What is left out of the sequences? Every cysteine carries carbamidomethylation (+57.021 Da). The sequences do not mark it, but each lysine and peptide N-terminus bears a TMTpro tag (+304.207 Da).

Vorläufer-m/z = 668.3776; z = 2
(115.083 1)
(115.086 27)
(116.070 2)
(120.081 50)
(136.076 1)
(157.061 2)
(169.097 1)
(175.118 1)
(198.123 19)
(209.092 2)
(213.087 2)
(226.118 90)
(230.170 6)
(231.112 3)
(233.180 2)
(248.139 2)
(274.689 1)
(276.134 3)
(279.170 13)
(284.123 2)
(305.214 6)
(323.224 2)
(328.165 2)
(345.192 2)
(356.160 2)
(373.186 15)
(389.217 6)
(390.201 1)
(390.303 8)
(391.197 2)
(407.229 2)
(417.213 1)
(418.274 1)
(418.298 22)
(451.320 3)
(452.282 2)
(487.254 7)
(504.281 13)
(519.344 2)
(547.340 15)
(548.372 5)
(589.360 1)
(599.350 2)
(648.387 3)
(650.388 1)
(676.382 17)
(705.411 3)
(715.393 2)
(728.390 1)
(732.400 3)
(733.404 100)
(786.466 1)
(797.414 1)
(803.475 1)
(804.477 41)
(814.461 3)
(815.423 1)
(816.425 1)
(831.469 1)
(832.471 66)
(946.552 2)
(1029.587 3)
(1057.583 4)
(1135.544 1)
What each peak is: 279.170 -> y2+ +FL, 407.229 -> y3+ +Q, 504.281 -> y4+ +P, 418.298 -> b1+ +I, 547.340 -> b2+ +E, 676.382 -> b3+ +E, 733.404 -> b4+ +G, 832.471 -> b5+ +V, 1057.583 -> b7+ +PQ, 389.217 -> y3-H2O+, 390.201 -> y3-NH3+, 487.254 -> y4-NH3+, 715.393 -> b4-H2O+, 814.461 -> b5-H2O+, 390.303 -> a1+, 519.344 -> a2+, 648.387 -> a3+, 705.411 -> a4+, 804.477 -> a5+, 1029.587 -> a7+, 198.123 -> internal PQ-CO, 226.118 -> internal PQ, 248.139 -> internal QF-CO, 276.134 -> internal QF, 373.186 -> internal PQF, 120.081 -> imm F, 305.214 -> cleaved tag
Candidate: IEEGVPQFL [very high, 99%]
Modified residues: only the fixed ones; Calculated monoisotopic mass: 1334.7407 Da; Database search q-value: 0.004; Source protein: Collagen alpha-3(VI) chain (COL6A3, P12111); Residues: 1332-1340; Order not shown by the fragments: F8-L9

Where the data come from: Taxonomy: Homo sapiens. The protease used was trypsin. The instrument in this experiment was Orbitrap Exploris 480; ions were fragmented by HCD.